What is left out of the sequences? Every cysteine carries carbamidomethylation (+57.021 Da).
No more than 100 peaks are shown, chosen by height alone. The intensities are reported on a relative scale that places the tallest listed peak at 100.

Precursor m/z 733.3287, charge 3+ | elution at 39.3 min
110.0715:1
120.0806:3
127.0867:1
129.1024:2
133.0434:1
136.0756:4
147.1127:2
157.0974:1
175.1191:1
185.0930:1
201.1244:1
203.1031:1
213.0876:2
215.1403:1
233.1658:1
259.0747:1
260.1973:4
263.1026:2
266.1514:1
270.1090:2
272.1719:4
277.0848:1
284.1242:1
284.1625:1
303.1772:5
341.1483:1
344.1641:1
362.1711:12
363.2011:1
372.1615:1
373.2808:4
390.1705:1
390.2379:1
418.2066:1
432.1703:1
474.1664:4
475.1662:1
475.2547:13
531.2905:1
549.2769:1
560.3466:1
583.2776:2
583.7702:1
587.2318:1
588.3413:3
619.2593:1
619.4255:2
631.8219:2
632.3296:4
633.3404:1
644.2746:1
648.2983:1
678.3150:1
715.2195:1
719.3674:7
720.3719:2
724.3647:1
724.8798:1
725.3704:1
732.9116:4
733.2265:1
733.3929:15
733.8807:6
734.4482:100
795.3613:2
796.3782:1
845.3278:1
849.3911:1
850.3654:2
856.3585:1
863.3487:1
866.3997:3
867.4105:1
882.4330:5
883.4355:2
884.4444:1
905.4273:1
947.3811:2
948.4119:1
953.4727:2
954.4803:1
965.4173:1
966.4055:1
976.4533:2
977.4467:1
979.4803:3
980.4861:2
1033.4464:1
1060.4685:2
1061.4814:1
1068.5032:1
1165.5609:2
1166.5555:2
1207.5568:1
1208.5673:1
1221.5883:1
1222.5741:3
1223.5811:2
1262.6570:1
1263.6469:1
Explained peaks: Y immonium = 136.0756 | y1 = 175.1191 | b2-CH4SO = 213.0876 | b2-H2O = 259.0747 | y4²⁺ = 266.1514 | int GPD = 270.1090 | b2 = 277.0848 | int PDA = 284.1242 | y2 = 303.1772 | int GPDA = 341.1483 | a3 = 362.1711 | b3-H2O = 372.1615 | b3 = 390.1705 | y3 = 418.2066 | int PM(ox)ND = 474.1664 | int PM(ox)ND iso1 = 475.1662 | y4 = 531.2905 | y10²⁺ = 583.2776 | y5 = 632.3296 | int PM(ox)NDLG = 644.2746 | y6 = 719.3674 | y6 iso1 = 720.3719 | b7-H2O = 845.3278 | y7 = 882.4330 | y7 iso1 = 883.4355 | y7 iso2 = 884.4444 | y8 = 953.4727 | y8 iso1 = 954.4803 | b9 = 1033.4464 | y9 = 1068.5032 | y10 = 1165.5609 | y10 iso1 = 1166.5555 | y11 = 1222.5741 | y11 iso1 = 1223.5811
Sequence: EM(ox)IPM(ox)NDLGPDAYSTLDQR
Confidence in the match: firm, 99%
Molecular formula: C91H144N24O35S2
Monoisotopic mass: 2196.9667 Da
Intensity explained: 27%
Observed mass: 2196.964 Da
Order not fixed by the main ion series: E1-M2, P4-L8

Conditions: Sample from Scophthalmus maximus. The sample: material: liver lipid droplets; time: 48 hours post-injection; treatment: PBS injection (control). The digesting enzyme was trypsin. The fragmentation method was HCD, and the measurements were made on Q Exactive HF.